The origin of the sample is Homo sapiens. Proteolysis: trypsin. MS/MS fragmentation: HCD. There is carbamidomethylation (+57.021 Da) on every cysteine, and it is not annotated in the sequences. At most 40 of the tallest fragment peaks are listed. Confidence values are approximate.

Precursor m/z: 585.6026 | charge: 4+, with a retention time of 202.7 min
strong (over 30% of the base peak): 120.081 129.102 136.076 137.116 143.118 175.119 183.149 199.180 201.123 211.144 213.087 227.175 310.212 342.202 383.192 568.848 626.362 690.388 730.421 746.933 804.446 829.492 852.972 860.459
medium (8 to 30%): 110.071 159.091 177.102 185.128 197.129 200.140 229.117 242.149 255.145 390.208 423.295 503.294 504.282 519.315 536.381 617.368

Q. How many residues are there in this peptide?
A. 21 residues long.

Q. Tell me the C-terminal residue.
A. R = arginine.

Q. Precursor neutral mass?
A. The calculation (m/z − 1.00728) × 4 returns 2338.381 Da.

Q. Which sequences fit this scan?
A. LLVPLVPDLQDVAQLRSPLPR (very strong, 99%)

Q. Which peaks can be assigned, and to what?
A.
852.972	y15++
626.362	y11++
227.175	b2
199.180	a2
568.848	y10++
310.212	int. LVP
746.933	y13++
690.388	y12++
175.119	y1
804.446	y14++
519.315	y9++
423.295	b4
536.381	b5
255.145	y2-NH3

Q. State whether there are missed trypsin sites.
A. Yes, 1; the enzyme did not cut after R16.

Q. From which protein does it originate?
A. Extended synaptotagmin-1 (ESYT1, Q9BSJ8), residues 308 to 328.

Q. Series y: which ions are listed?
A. y1, y9, y10, y11, y12, y13, y14 and y15.

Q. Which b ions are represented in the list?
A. b2, b4 and b5.